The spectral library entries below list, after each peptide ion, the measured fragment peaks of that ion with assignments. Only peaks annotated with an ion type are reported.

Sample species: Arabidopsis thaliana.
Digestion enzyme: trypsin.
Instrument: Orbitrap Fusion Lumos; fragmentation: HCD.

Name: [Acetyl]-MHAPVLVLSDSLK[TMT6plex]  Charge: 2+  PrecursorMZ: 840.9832
m/z: 110.071 Int.: 44 H immonium
m/z: 169.133 Int.: 4 int. PV-CO
m/z: 181.108 Int.: 5 int. HA-CO
m/z: 185.165 Int.: 2 int. VL-CO
m/z: 197.128 Int.: 7 int. PV
m/z: 209.103 Int.: 12 int. HA
m/z: 213.160 Int.: 2 int. VL
m/z: 230.170 Int.: 28 tag ion
m/z: 268.166 Int.: 2 int. APV
m/z: 283.122 Int.: 3 a2
m/z: 293.107 Int.: 4 b2-H2O
m/z: 310.213 Int.: 11 int. PVL
m/z: 311.117 Int.: 100 b2
m/z: 354.160 Int.: 5 a3
m/z: 376.276 Int.: 24 y1
m/z: 382.155 Int.: 41 b3
m/z: 409.283 Int.: 5 int. PVLV
m/z: 479.208 Int.: 4 b4
m/z: 489.361 Int.: 5 y2
m/z: 576.393 Int.: 26 y3
m/z: 578.277 Int.: 7 b5
m/z: 673.410 Int.: 2 y4-H2O
m/z: 691.359 Int.: 4 b6
m/z: 691.422 Int.: 8 y4
m/z: 778.452 Int.: 20 y5
m/z: 891.536 Int.: 23 y6
m/z: 990.605 Int.: 12 y7
m/z: 1103.689 Int.: 12 y8
m/z: 1202.759 Int.: 2 y9
m/z: 1281.792 Int.: 3 y10-H2O
m/z: 1299.809 Int.: 39 y10
m/z: 1370.837 Int.: 5 y11
m/z: 1371.850 Int.: 5 y11 M+1
How sure: 0.99

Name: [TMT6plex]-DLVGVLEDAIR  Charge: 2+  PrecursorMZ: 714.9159
m/z: 175.119 Int.: 75 y1
m/z: 230.170 Int.: 100 tag ion
m/z: 345.198 Int.: 55 b1
m/z: 358.161 Int.: 18 int. LED
m/z: 359.241 Int.: 100 y3
m/z: 458.282 Int.: 59 b2
m/z: 474.269 Int.: 34 y4
m/z: 539.340 Int.: 43 b3-H2O
m/z: 557.351 Int.: 37 b3
m/z: 614.372 Int.: 35 b4
m/z: 705.915 Int.: 28 p-H2O²⁺
m/z: 826.524 Int.: 24 b6
m/z: 872.486 Int.: 54 y8
m/z: 955.567 Int.: 20 b7
m/z: 971.552 Int.: 40 y9
m/z: 1070.596 Int.: 77 b8
m/z: 1084.637 Int.: 54 y10
m/z: 1141.631 Int.: 37 b9
How sure: 0.99

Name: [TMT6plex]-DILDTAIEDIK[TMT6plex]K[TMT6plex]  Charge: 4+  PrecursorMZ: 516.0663
m/z: 215.139 Int.: 3 int. IE-CO
m/z: 230.170 Int.: 11 tag ion
m/z: 243.134 Int.: 3 int. IE
m/z: 345.198 Int.: 7 b1
m/z: 367.271 Int.: 13 y2²⁺
m/z: 376.276 Int.: 15 y1
m/z: 423.813 Int.: 31 y3²⁺
m/z: 430.287 Int.: 4 a2
m/z: 458.282 Int.: 24 b2
m/z: 481.327 Int.: 51 y4²⁺
m/z: 536.843 Int.: 14 y5-H2O²⁺
m/z: 545.848 Int.: 100 y5²⁺
m/z: 571.366 Int.: 22 b3
m/z: 602.390 Int.: 59 y6²⁺
m/z: 637.909 Int.: 15 y7²⁺
m/z: 686.393 Int.: 40 b4
m/z: 688.431 Int.: 4 y8²⁺
m/z: 745.947 Int.: 3 y9²⁺
m/z: 759.446 Int.: 2 a5
m/z: 769.430 Int.: 22 b5-H2O
m/z: 787.441 Int.: 23 b5
m/z: 830.482 Int.: 3 a6
m/z: 840.468 Int.: 12 b6-H2O
m/z: 858.478 Int.: 31 b6
How sure: 0.99

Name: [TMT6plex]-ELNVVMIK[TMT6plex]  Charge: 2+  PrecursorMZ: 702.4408
m/z: 230.170 Int.: 100 tag ion
m/z: 331.218 Int.: 27 a1
m/z: 359.213 Int.: 76 b1
m/z: 376.276 Int.: 96 y1
m/z: 444.303 Int.: 10 a2
m/z: 472.298 Int.: 41 b2
m/z: 489.360 Int.: 46 y2
m/z: 558.344 Int.: 8 a3
m/z: 586.341 Int.: 87 b3
m/z: 620.401 Int.: 85 y3
m/z: 657.413 Int.: 28 a4
m/z: 685.409 Int.: 89 b4
m/z: 693.434 Int.: 15 p-H2O²⁺
m/z: 693.927 Int.: 57 p-NH3²⁺
m/z: 719.470 Int.: 88 y4
m/z: 784.478 Int.: 93 b5
m/z: 818.538 Int.: 34 y5
m/z: 915.519 Int.: 65 b6
m/z: 932.580 Int.: 41 y6
m/z: 1028.601 Int.: 46 b7
m/z: 1045.665 Int.: 35 y7
How sure: 0.99